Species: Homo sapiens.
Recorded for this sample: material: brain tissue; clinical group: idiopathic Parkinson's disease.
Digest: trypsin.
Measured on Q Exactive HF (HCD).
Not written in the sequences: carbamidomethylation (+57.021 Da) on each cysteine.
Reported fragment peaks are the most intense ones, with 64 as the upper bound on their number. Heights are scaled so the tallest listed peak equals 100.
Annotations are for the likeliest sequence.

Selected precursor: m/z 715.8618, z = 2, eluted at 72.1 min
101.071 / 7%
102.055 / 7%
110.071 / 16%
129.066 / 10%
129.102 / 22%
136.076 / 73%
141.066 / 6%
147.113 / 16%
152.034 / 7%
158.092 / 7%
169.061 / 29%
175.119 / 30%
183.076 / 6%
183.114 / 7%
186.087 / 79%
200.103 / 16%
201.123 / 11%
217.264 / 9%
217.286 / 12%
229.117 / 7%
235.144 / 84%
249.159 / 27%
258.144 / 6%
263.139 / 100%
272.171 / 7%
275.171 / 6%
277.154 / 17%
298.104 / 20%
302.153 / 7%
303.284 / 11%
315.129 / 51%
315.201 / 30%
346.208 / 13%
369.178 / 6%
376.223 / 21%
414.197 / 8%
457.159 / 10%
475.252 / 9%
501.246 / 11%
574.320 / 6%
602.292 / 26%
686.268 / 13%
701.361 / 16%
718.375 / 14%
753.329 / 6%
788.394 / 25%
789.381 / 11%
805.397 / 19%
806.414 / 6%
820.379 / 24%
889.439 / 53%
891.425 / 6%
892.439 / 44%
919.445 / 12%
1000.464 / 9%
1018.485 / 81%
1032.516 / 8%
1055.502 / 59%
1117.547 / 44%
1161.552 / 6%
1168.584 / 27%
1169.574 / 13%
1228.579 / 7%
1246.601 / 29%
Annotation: y1+ +K 147.11, y2+ +Q 275.17, y3+ +A 346.21, y4+ +E 475.25, y5+ +V 574.32, y7+ +GS 718.38, y8+ +S 805.40, y9+ +S 892.44, y10+ +Y 1055.50, y11+ +I 1168.58, b2+ +VY 263.14, b3+ +I 376.22, y1-H2O+ 129.10, y2-NH3+ 258.14, a2+ 235.14, imm Q 101.07, imm E 102.06, imm Y 136.08
Shortlist:
1. VYIYSSGSVEAQK	very strong, 99%
Modifications: none
Precursor error: +0.1 ppm
Matched intensity: 38%
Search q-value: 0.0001
Residues whose order the peaks leave open: V1-Y2, G7-S8
Likely also present: GQEVETSVTYYR, charge 2, m/z 716.34; its peaks: y1+ 175.12, b2+ 186.09, b3+ 315.13, b4+ 414.20, y3+ 501.25, y4+ 602.29, y5+ 701.36, y6+ 788.39, y7+ 889.44, y8+ 1018.49, y9+ 1117.55, y10+ 1246.60